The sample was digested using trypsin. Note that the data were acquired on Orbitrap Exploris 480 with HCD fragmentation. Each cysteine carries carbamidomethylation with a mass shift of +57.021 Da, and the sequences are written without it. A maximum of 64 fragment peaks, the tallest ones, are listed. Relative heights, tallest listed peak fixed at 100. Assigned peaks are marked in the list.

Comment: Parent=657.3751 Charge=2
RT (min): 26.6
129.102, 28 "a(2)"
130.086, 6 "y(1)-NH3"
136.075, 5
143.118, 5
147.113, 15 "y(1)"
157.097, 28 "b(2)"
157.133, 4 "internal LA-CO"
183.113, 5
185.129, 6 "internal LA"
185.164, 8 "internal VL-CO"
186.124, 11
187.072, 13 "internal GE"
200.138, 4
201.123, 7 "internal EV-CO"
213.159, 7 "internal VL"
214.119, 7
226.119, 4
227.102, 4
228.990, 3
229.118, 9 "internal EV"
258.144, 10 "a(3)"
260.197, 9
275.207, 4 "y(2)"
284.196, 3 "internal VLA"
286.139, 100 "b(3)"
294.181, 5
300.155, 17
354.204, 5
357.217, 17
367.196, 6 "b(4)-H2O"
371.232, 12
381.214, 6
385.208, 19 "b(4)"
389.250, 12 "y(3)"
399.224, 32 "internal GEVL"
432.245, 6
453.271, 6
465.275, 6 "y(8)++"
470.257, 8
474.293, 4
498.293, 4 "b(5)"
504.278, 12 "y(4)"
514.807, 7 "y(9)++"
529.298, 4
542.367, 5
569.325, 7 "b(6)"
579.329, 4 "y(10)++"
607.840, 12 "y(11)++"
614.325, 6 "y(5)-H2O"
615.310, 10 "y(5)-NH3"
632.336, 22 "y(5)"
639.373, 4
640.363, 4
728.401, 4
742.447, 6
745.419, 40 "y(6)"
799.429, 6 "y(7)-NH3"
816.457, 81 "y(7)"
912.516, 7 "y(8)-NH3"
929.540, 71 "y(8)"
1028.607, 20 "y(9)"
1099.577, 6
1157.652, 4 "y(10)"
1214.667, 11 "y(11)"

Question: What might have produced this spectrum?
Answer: VGEVLAIQDNKK
Confidence: confident